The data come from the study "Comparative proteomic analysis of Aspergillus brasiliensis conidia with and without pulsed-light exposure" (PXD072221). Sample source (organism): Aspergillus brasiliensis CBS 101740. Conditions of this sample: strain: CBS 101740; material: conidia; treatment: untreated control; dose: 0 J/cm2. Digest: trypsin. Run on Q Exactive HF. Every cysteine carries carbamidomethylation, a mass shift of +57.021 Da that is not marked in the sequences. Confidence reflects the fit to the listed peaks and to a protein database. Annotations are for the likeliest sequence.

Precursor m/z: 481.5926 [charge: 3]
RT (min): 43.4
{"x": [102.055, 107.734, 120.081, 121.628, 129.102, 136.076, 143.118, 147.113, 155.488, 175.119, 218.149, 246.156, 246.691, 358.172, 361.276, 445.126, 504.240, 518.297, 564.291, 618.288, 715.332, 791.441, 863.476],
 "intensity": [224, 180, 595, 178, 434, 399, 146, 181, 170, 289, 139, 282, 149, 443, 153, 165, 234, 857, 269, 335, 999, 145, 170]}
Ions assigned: 175.12 is y1 +R | 246.16 is y2 +A | 504.24 is y4 +EE | 618.29 is y5 +N | 715.33 is y6 +P | 358.17 is y6^2 | 518.30 is b4 | 102.06 is E immonium | 120.08 is F immonium
Proposed peptide: KIEFPLPNEEAR (almost certain)
Monoisotopic mass: 1441.7565 Da
Intensity explained: 60%
Cleavages seen: 6 of 11
Precursor neutral mass: 1441.756 Da
Residues whose order the peaks leave open: K1-F4, P5-L6